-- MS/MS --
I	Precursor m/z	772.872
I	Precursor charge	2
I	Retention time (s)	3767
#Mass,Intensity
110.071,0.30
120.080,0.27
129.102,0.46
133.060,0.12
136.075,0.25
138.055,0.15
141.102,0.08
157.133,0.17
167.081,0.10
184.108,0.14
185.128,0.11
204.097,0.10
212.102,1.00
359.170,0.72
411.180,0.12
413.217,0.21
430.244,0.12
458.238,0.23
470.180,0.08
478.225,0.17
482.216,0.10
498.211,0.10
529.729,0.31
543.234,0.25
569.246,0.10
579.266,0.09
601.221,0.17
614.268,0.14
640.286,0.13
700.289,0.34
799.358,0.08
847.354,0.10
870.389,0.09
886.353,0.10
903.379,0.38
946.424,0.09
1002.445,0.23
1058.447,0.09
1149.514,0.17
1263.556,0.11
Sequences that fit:
1. IAPNFVMSAAHCVAN (0.99)
PTMs: none; Elemental formula: C67H105N19O19S2; Monoisotopic mass: 1543.7276 Da; Share of listed intensity explained: 44%; Bond coverage: 9 of 14; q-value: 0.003; Taxon: Homo sapiens; Measured neutral mass: 1543.729 Da
Matched peaks: 110.071 = immonium H; 120.080 = immonium F; 133.060 = y1; 157.133 = a2; 185.128 = b2; 204.097 = y2; 359.170 = internal-PNF; 411.180 = internal-AHCV; 458.238 = internal-PNFV; 543.234 = y5; 614.268 = y6; 886.353 = y9-NH3; 903.379 = y9; 1002.445 = y10; 1149.514 = y11; 1263.556 = y12

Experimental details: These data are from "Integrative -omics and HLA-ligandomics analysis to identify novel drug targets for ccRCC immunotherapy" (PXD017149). Species: Homo sapiens. Conditions of this sample: material: tumor tissue; clinical group: clear cell renal cell carcinoma; extract: HLA class II peptides (Tü39 and L243 immunoprecipitation). Which protease was used? None; the peptides were measured undigested. The spectra come from LTQ Orbitrap, and fragmentation was by HCD.